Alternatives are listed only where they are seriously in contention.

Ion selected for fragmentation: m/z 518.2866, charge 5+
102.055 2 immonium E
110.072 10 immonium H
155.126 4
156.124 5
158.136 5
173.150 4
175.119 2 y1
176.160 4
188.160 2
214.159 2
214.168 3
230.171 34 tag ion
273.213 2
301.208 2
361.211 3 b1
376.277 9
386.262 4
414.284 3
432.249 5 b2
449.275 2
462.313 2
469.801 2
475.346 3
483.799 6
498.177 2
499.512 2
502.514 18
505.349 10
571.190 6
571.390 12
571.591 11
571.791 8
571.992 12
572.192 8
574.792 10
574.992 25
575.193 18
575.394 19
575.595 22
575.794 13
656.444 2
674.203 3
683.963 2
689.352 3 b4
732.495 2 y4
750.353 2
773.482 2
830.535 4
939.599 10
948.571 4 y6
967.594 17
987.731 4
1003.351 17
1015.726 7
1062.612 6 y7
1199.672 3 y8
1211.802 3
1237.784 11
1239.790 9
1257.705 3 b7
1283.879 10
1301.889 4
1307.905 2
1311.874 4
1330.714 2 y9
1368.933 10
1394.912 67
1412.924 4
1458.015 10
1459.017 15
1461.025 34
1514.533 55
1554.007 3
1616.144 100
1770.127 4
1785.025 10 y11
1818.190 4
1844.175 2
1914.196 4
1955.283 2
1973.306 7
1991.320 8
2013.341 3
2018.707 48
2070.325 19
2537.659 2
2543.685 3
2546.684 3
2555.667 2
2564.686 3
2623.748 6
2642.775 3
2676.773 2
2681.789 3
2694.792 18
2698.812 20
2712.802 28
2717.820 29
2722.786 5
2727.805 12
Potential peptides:
- [+229.1629]-MAQENPK[+229.1629]MHNSEISK[+229.1629]R (confidence 90%)
Chemical formula: C101[13C]12H190N29[15N]3O32S2; Monoisotopic mass: 2586.3979 Da; Precursor error: -0.5 ppm; Share of listed intensity explained: 9%; Backbone bonds with an ion: 10 of 15; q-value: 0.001

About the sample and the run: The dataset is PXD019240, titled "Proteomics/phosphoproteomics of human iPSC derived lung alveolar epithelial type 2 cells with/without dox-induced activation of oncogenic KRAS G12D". Organism: Homo sapiens. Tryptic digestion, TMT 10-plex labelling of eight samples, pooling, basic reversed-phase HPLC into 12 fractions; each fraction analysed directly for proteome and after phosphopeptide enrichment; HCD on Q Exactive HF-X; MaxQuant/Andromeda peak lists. Sample details: strain: iPSC line with NKX2-1 GFP and SFTPC tdTomato reporters; material: iPSC-derived alveolar epithelial type 2 cells; genotype: doxycycline-inducible KRAS G12D in AAVS1; extract: whole proteome; tmt mix: doxycycline vs vehicle. The digest was prepared with trypsin. The peptides were measured on Q Exactive HF-X. Fragments with a clear isotope pattern were recalculated as singly charged ions.